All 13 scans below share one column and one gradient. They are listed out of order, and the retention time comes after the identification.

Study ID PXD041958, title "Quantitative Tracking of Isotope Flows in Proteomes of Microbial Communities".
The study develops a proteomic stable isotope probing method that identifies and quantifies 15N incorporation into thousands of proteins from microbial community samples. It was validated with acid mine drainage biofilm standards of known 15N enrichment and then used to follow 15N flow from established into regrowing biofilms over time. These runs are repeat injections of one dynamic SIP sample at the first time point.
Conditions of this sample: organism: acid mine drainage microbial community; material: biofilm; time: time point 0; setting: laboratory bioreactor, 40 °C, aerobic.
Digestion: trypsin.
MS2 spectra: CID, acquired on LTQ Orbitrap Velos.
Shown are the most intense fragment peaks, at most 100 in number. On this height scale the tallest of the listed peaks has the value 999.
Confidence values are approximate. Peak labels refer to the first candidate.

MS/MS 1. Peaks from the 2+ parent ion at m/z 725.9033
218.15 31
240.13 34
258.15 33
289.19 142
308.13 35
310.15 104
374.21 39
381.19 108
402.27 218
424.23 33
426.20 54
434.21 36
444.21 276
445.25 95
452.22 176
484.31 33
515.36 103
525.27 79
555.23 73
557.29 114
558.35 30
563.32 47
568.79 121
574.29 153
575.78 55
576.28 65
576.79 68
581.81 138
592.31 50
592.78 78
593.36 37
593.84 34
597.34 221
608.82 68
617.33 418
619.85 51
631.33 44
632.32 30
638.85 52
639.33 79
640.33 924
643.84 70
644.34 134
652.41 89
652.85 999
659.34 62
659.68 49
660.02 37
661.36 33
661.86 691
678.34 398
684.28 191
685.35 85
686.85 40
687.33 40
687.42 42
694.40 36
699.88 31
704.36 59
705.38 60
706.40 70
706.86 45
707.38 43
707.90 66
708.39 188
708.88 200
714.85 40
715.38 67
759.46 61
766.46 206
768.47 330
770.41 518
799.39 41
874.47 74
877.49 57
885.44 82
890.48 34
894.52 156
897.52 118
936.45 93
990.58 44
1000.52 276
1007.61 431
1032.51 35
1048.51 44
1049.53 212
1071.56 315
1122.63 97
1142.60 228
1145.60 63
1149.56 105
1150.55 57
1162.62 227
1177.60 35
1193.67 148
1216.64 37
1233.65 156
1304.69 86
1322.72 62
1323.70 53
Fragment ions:
ion	m/z
y2	218.15
y3	289.19
y4	402.27
y5	515.36
y6	652.41
y7	766.46
y8	894.52
y9	1007.61
y10	1122.63
y11	1193.67
y11 2+	597.34
y12 2+	661.86
b2	258.15
b4	444.21
b5	557.29
b6	685.35
b7	799.39
b8	936.45
b9	1049.53
b9 2+	525.27
b10	1162.62
b10 2+	581.81
b11	1233.65
b11 2+	617.33
b12	1304.69
b12 2+	652.85
y8-NH3	877.49
y9-NH3	990.58
b2-H2O	240.13
b4-H2O	426.20
b9-NH3	1032.51
b10-NH3	1145.60
b11-NH3	1216.64
b11-NH3 2+	608.82
b12-H2O 2+	643.84
b12-NH3 2+	644.34
Peptide call: KEADLQNHILAAK
ID confidence: 0.99
Other candidates: none
Recorded at 47.3 min

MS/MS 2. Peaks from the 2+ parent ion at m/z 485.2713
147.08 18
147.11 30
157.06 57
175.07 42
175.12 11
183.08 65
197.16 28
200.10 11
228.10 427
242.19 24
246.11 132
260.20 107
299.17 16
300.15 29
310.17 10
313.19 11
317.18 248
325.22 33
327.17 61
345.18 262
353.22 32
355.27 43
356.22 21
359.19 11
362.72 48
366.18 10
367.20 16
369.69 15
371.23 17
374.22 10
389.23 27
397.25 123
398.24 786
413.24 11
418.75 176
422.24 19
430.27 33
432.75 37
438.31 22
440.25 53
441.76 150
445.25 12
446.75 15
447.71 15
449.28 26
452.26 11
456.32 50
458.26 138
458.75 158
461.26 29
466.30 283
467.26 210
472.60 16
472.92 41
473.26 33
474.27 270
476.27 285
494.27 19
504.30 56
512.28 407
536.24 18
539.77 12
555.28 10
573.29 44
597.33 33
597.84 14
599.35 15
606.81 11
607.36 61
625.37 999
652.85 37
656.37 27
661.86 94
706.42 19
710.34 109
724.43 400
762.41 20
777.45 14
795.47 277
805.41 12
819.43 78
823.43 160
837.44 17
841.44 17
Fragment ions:
ion	m/z
y1	147.11
y2	260.20
y3	397.25
y4	512.28
y5	625.37
y5 2+	313.19
y6	724.43
y6 2+	362.72
y7	795.47
y7 2+	398.24
y8 2+	441.76
b2	175.07
b3	246.11
b4	345.18
b5	458.26
b6	573.29
b7	710.34
b8	823.43
y2-H2O	242.19
y4-H2O	494.27
y5-H2O	607.36
y6-H2O	706.42
y7-H2O	777.45
y7-H2O 2+	389.23
y8-H2O 2+	432.75
b2-H2O	157.06
b3-H2O	228.10
b4-H2O	327.17
b5-H2O	440.25
b6-H2O	555.28
b8-H2O	805.41
a2	147.08
a4	317.18
a5	430.27
precursor-H2O 2+	476.27
int. LDH	366.18
int. SAVL	371.23
Peptide call: SSAVLDHLK
ID confidence: 0.99
Other candidates: none
Recorded at 47.2 min

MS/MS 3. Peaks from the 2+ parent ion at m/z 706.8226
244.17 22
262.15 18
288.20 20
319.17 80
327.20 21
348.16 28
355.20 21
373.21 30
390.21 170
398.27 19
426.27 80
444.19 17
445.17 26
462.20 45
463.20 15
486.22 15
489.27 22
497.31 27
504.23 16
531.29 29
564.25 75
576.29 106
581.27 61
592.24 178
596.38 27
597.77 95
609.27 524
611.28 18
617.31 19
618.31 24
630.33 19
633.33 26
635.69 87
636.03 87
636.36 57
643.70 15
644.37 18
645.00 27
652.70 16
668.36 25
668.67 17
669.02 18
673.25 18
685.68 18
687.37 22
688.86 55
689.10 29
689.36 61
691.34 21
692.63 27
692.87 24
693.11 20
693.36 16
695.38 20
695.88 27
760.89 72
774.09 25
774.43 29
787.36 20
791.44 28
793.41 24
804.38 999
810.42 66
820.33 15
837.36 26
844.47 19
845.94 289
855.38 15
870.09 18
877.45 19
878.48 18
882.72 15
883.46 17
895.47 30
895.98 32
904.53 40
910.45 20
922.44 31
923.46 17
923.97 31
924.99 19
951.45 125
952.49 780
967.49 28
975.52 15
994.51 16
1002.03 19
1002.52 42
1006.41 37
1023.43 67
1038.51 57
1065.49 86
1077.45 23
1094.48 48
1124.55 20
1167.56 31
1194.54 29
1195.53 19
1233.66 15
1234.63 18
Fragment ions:
ion	m/z
y2	262.15
y3	319.17
y4	390.21
y5	576.29
y7	804.38
y8	951.45
y9	1065.49
y10	1194.54
y10 2+	597.77
b3	348.16
b4	462.20
b5	609.27
b7	837.36
b8	1023.43
b9	1094.48
y7-NH3	787.36
b4-H2O	444.19
b4-NH3	445.17
b5-NH3	592.24
b7-NH3	820.33
b8-NH3	1006.41
b9-NH3	1077.45
a5	581.27
int. PMWA	486.22
Peptide call: AFENFPMWAGSR
ID confidence: 0.99
Other candidates: none
Recorded at 82.1 min

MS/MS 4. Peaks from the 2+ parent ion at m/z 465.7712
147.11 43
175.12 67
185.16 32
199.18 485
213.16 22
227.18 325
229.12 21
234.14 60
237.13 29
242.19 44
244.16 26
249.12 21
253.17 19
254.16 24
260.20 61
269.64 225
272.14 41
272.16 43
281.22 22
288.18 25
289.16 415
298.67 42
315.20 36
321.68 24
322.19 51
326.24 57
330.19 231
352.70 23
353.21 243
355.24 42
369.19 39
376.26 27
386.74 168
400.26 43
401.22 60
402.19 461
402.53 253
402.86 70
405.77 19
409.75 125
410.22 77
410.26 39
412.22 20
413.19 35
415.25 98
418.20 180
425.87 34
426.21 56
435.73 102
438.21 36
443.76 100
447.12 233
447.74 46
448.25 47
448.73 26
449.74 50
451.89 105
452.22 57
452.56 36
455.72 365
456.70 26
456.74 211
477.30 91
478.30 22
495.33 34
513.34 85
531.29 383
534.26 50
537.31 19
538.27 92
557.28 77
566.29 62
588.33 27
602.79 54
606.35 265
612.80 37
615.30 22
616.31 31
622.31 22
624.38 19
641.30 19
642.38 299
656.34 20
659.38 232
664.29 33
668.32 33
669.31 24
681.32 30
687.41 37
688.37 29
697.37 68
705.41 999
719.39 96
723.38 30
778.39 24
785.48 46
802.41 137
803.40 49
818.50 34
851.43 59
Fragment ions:
ion	m/z
y1	175.12
y2	289.16
y3	418.20
y4	531.29
y5	659.38
y5 2+	330.19
y6 2+	386.74
y7 2+	415.25
b4	400.26
b5	513.34
b6	642.38
y5-NH3 2+	321.68
b5-H2O	495.33
b6-H2O	624.38
a3	244.16
Peptide call: TGIKIENR
ID confidence: 0.99
Other candidates: none
Recorded at 36.9 min

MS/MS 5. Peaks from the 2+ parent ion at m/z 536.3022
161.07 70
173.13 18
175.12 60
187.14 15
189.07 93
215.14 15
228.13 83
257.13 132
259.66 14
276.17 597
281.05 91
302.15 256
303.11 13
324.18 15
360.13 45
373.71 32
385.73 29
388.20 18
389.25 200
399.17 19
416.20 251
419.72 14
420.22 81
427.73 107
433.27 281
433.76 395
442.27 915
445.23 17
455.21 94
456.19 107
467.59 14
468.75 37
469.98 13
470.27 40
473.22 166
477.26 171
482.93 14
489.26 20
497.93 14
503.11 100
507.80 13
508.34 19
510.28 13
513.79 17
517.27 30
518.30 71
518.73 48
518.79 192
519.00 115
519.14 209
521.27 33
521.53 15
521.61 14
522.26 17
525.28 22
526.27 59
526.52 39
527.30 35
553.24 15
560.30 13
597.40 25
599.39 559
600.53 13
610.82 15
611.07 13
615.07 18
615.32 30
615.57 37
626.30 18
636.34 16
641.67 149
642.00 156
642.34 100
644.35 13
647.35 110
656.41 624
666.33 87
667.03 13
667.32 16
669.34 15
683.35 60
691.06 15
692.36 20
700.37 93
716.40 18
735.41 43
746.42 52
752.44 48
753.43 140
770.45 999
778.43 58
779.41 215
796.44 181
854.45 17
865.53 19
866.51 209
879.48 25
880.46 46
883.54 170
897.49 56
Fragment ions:
ion	m/z
y1	175.12
y2	276.17
y3	389.25
y5	599.39
y6	656.41
y7	770.45
y7 2+	385.73
y8	883.54
y8 2+	442.27
b2	189.07
b3	302.15
b4	416.20
b5	473.22
b7	683.35
b8	796.44
b9	897.49
y7-H2O	752.44
y7-NH3	753.43
y8-H2O	865.53
y8-NH3	866.51
y8-H2O 2+	433.27
y8-NH3 2+	433.76
b4-NH3	399.17
b5-H2O	455.21
b5-NH3	456.19
b6-NH3	553.24
b7-NH3	666.33
b8-H2O	778.43
b8-NH3	779.41
b9-H2O	879.48
b9-NH3	880.46
a2	161.07
a4	388.20
a5	445.23
precursor-H2O 2+	527.30
int. LT-CO	187.14
int. LT	215.14
int. IN	228.13
Peptide call: GMINGPLLTR
ID confidence: 0.99
Other candidates: none
Recorded at 66.8 min

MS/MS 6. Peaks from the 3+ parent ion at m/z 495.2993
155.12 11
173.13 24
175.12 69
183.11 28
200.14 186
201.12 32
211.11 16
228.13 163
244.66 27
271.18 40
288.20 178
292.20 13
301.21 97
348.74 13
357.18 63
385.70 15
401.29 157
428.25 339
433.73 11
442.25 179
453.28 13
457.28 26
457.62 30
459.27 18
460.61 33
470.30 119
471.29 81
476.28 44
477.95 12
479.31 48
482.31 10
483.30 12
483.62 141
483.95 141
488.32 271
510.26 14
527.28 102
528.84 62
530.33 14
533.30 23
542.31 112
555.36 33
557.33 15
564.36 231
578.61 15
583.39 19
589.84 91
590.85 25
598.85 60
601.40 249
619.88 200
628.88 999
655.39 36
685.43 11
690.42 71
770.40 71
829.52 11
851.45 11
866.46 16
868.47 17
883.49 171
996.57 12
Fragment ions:
ion	m/z
y1	175.12
y2	288.20
y3	401.29
y4	488.32
y4 2+	244.66
y5	601.40
y5 2+	301.21
y7	829.52
y8 2+	479.31
y9 2+	528.84
y10 2+	564.36
y11 2+	628.88
y12 3+	457.28
b2	228.13
b3	357.18
b5	527.28
b7	770.40
b7 2+	385.70
b8	883.49
b8 2+	442.25
b9	996.57
b10 2+	542.31
b11 2+	598.85
y2-NH3	271.18
y4-NH3	471.29
y5-H2O	583.39
y5-H2O 2+	292.20
y6-H2O 2+	348.74
y10-H2O 2+	555.36
y11-H2O 2+	619.88
b2-NH3	211.11
b5-NH3	510.26
b8-NH3	866.46
b8-NH3 2+	433.73
b10-H2O 2+	533.30
b11-H2O 2+	589.84
a2	200.14
int. LS-CO	173.13
int. LS-H2O	183.11
int. LS	201.12
int. EAVK	428.25
int. KDIL	470.30
y12 3+ isotope	457.62
Peptide call: NLEAVKDILSLLR
ID confidence: 0.98
Other candidates: none
Recorded at 109.2 min

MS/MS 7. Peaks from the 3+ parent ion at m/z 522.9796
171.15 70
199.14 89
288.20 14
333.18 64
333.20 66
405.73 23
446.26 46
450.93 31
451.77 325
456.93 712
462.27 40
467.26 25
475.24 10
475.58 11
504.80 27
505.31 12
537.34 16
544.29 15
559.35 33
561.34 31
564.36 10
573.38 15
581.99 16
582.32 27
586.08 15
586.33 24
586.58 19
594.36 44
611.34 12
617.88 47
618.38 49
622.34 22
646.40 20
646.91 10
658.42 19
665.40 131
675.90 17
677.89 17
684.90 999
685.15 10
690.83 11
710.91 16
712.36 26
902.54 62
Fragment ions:
ion	m/z
y4	446.26
y5	559.35
y6	658.42
y8	902.54
y8 2+	451.77
y14 2+	684.90
y14 3+	456.93
b2	199.14
b6	537.34
b7	594.36
b8	665.40
y14-H2O 2+	675.90
a2	171.15
int. PIGAGA	467.26
Peptide call: VVPIGAGAPFVLIGEK
ID confidence: 0.99
Other candidates: none
Recorded at 88.6 min

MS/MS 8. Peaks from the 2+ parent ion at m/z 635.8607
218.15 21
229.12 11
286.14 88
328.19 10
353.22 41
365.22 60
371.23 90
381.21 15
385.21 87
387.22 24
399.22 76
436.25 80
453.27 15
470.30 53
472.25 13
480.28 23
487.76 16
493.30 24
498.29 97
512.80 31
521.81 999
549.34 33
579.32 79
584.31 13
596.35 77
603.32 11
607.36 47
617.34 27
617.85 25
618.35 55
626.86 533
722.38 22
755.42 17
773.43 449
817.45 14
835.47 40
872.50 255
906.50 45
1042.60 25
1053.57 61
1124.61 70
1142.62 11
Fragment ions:
ion	m/z
y2	218.15
y3	365.22
y4	436.25
y5	549.34
y7	773.43
y7 2+	387.22
y8	872.50
y9 2+	493.30
y10	1042.60
y10 2+	521.81
y11 2+	579.32
b2	229.12
b3	286.14
b4	399.22
b5	498.29
b7	722.38
b8	835.47
b9	906.50
b10	1053.57
b11	1124.61
y7-H2O	755.42
y10-H2O 2+	512.80
b4-H2O	381.21
b5-H2O	480.28
b6-H2O	617.34
b8-H2O	817.45
a4	371.23
a5	470.30
precursor-H2O 2+	626.86
int. DGLV	385.21
Peptide call: LDGLVHSIAFAK
ID confidence: 0.99
Other candidates: none
Recorded at 68.9 min

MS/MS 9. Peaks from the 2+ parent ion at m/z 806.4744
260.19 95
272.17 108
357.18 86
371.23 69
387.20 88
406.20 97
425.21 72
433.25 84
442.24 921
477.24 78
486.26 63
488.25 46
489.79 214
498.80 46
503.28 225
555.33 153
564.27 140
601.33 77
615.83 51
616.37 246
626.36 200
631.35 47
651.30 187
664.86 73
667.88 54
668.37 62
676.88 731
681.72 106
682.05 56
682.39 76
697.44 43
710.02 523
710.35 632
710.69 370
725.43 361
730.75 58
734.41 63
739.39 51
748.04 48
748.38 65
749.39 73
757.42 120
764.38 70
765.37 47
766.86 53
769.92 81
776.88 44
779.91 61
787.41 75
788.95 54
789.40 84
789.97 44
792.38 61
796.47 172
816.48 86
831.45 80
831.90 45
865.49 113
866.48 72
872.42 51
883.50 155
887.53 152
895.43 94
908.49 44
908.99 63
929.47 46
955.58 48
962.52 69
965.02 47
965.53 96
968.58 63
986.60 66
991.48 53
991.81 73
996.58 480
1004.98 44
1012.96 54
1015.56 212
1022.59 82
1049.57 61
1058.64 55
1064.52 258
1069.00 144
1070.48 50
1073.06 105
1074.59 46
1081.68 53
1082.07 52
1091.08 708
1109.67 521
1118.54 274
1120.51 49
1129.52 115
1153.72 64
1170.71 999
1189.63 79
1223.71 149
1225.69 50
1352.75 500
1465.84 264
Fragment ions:
ion	m/z
y2	260.19
y4	503.28
y5	616.37
y7	816.48
y8	887.53
y9	986.60
y11	1170.71
b4	442.24
b6	626.36
b7	725.43
b8	796.47
b9	883.50
b10	996.58
b10 2+	498.80
b11	1109.67
b12	1223.71
b13	1352.75
b13 2+	676.88
b14	1465.84
y3-H2O	371.23
y4-NH3	486.26
y9-H2O	968.58
b4-NH3	425.21
b9-H2O	865.49
b9-NH3	866.48
b9-H2O 2+	433.25
b10-H2O 2+	489.79
b13-H2O 2+	667.88
b13-NH3 2+	668.37
a7	697.44
int. INE	357.18
Peptide call: RGIDLAVASIINELK
ID confidence: 0.99
Other candidates: none
Recorded at 99.9 min

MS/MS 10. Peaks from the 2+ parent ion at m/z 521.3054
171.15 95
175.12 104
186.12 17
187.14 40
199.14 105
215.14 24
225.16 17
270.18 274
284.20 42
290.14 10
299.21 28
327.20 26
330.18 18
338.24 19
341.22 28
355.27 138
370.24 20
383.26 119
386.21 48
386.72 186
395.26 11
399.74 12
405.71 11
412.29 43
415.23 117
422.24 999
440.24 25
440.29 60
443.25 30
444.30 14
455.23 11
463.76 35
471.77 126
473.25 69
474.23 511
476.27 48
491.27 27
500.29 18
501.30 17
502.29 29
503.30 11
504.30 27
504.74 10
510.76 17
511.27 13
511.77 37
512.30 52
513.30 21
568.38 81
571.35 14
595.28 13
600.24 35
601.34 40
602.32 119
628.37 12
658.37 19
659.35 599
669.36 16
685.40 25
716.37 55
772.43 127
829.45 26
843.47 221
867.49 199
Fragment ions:
ion	m/z
y1	175.12
y2	290.14
y4	474.23
y5	602.32
y6	659.35
y6 2+	330.18
y7	772.43
y7 2+	386.72
y8	843.47
y8 2+	422.24
y9 2+	471.77
b2	199.14
b3	270.18
b4	383.26
b6	568.38
b9	867.49
a2	171.15
a4	355.27
precursor-H2O 2+	512.30
int. GK	186.12
int. VAL	284.20
int. LGK	299.21
int. VALG	341.22
int. ALGK	370.24
Peptide call: VVALGKPSDR
ID confidence: 0.99
Other candidates: none
Recorded at 37.2 min

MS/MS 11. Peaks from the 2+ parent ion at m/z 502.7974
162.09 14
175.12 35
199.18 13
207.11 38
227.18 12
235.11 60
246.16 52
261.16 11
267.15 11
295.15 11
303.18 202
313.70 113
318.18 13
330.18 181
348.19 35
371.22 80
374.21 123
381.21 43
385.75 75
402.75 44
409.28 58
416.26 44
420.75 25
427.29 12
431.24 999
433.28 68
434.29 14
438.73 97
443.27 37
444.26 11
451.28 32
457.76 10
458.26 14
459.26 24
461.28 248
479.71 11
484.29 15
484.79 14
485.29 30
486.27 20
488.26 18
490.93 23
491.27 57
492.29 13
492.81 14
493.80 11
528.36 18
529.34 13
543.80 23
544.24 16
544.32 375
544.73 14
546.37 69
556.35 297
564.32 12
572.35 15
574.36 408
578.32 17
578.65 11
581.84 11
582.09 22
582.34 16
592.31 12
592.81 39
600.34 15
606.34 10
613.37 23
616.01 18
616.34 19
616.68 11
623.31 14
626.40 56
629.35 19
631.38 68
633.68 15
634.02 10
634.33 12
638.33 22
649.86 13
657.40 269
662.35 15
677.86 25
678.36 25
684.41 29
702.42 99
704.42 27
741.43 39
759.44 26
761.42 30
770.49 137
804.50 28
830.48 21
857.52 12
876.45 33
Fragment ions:
ion	m/z
y1	175.12
y2	246.16
y3	303.18
y4	374.21
y5	431.24
y6	544.32
y7	657.40
y8	770.49
y8 2+	385.75
y9	857.52
b2	235.11
b3	348.19
b4	461.28
b5	574.36
b6	631.38
b7	702.42
b8	759.44
b9	830.48
y9-NH3 2+	420.75
b3-H2O	330.18
b4-H2O	443.27
b5-H2O	556.35
b6-H2O	613.37
b7-H2O	684.41
b8-H2O	741.43
a2	207.11
a4	433.28
a5	546.37
precursor-H2O 2+	493.80
int. IL-CO	199.18
int. IL	227.18
int. SILL	427.29
Peptide call: FSILLGAGAR
ID confidence: 0.99
Other candidates: none
Recorded at 75.4 min

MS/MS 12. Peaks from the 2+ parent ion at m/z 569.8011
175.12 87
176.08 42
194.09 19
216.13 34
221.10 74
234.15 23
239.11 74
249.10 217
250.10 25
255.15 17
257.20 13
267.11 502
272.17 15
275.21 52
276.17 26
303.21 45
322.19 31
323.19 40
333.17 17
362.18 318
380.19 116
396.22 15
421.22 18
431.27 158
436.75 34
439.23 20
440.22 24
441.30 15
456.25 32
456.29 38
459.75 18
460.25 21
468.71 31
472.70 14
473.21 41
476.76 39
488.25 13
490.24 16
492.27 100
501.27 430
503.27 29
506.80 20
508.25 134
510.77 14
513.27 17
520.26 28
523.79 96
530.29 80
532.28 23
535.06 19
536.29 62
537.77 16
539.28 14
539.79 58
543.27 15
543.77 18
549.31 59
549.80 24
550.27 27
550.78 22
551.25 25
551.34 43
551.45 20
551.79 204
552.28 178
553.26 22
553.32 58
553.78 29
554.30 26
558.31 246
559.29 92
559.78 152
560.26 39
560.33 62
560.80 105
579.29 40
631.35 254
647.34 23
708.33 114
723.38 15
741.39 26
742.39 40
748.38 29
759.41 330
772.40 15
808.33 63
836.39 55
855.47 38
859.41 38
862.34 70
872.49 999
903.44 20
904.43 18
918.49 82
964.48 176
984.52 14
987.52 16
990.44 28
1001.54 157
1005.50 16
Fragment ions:
ion	m/z
y1	175.12
y2	303.21
y3	431.27
y5	631.35
y6	759.41
y7	872.49
y7 2+	436.75
y8	1001.54
y8 2+	501.27
b2	267.11
b3	380.19
b4	508.25
b5	579.29
b6	708.33
b7	836.39
b8	964.48
y6-H2O	741.39
y6-NH3	742.39
y7-NH3	855.47
y8-H2O 2+	492.27
b2-H2O	249.10
b3-H2O	362.18
b4-H2O	490.24
a2	239.11
precursor-H2O 2+	560.80
Peptide call: HELQAEQKR
ID confidence: 0.99
Other candidates: none
Recorded at 21.3 min

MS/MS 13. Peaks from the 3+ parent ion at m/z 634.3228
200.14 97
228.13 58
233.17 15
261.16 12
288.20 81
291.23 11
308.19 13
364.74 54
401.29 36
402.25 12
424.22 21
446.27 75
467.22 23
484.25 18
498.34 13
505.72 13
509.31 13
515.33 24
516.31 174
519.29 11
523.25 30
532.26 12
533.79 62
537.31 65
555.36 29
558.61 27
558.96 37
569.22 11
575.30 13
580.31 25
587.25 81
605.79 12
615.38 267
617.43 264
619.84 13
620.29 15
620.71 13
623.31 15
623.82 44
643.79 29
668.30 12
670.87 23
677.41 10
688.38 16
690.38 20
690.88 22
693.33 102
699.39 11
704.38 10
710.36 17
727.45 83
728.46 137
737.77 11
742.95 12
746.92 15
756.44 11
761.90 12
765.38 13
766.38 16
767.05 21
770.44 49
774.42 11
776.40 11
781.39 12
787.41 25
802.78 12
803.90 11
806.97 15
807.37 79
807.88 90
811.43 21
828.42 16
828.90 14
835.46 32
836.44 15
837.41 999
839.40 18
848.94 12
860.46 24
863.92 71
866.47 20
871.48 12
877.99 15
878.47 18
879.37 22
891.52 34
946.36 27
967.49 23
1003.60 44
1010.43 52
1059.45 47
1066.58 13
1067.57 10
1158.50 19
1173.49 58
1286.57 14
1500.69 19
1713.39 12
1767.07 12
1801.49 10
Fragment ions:
ion	m/z
y2	288.20
y3	401.29
y4	516.31
y5	615.38
y5 2+	308.19
y6	728.46
y6 2+	364.74
y7	891.52
y7 2+	446.27
y13 2+	837.41
y13 3+	558.61
b2	228.13
b8	1010.43
b9	1173.49
b10	1286.57
b12	1500.69
y13-H2O 2+	828.42
y13-NH3 2+	828.90
a2	200.14
Peptide call: NIPFYDEMYIVDLIR
ID confidence: 0.99
Other candidates: none
Recorded at 111.9 min